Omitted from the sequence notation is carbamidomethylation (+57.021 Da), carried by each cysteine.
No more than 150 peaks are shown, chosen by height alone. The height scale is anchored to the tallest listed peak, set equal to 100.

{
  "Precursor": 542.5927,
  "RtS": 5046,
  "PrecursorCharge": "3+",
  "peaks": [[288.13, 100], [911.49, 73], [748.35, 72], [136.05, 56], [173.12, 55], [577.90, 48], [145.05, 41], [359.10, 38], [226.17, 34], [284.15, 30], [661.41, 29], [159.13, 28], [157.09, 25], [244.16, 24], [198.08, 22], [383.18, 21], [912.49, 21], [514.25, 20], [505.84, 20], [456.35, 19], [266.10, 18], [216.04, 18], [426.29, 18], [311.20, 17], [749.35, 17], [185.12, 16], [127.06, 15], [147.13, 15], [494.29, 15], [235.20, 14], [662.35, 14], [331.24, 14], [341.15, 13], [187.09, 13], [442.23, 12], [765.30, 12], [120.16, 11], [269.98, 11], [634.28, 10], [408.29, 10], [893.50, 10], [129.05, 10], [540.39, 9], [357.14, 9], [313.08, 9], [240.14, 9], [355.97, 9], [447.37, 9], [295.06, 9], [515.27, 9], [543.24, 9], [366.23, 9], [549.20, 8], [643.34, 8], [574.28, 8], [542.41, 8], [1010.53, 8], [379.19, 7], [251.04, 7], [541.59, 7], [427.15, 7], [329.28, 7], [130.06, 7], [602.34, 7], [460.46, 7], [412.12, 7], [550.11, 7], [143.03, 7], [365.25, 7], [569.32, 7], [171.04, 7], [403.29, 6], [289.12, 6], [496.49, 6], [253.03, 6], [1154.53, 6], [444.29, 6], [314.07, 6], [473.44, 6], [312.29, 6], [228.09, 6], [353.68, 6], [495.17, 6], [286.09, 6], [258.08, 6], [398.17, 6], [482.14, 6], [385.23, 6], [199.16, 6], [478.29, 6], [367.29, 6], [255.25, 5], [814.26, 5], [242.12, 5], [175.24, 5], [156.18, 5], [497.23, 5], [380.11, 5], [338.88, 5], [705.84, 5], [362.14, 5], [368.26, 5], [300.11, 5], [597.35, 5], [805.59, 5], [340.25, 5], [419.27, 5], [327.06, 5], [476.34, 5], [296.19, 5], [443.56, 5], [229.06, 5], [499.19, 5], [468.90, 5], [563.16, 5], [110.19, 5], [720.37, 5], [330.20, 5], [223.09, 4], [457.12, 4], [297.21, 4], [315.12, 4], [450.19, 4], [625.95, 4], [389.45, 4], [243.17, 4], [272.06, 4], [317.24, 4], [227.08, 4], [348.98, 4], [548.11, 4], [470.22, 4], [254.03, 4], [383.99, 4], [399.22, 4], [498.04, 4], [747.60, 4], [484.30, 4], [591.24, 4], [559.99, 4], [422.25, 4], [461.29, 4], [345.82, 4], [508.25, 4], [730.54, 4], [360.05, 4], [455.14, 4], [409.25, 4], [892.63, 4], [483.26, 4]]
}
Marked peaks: 147.13 -> y_1+; 284.15 -> y_2+; 383.18 -> y_3+; 748.35 -> y_6+; 911.49 -> y_7+; 456.35 -> y_7++; 1010.53 -> y_8+; 505.84 -> y_8++; 1154.53 -> y_10+; 577.90 -> y_10++; 634.28 -> y_11++; 173.12 -> b_2+; 288.13 -> b_3+; 359.10 -> b_4+; 129.05 -> y_1-H2O+; 365.25 -> y_3-H2O+; 366.23 -> y_3-NH3+; 269.98 -> b_3-H2O+; 341.15 -> b_4-H2O+; 145.05 -> a_2+; 266.10 -> y_2-H2O+ or y_4++; 549.20 -> y_9++ or b_11++; 120.16 -> imm F; 136.05 -> imm Y; 360.05 -> b_4+ 13C; 383.99 -> y_3+ 13C; 749.35 -> y_6+ 13C; 912.49 -> y_7+ 13C
Call: DGDAIGSVYAFM(+15.99)VHK
Confidence: high, 99%
PTMs: oxidation on M12
Elemental formula: C72H108N18O23S
Theoretical neutral mass: 1624.7555 Da
Explained intensity: 44%
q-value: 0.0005
Precursor neutral mass: 1624.756 Da

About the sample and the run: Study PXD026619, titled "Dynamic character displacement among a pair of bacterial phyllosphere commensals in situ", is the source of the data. Organisms in this study: Rhizobium sp. Leaf68 and Sphingomonas sp. Leaf257. The digesting enzyme was trypsin. The mass spectrometer used was Orbitrap Fusion, with HCD as the fragmentation method. The fragment scans are low resolution (about ±0.5 m/z).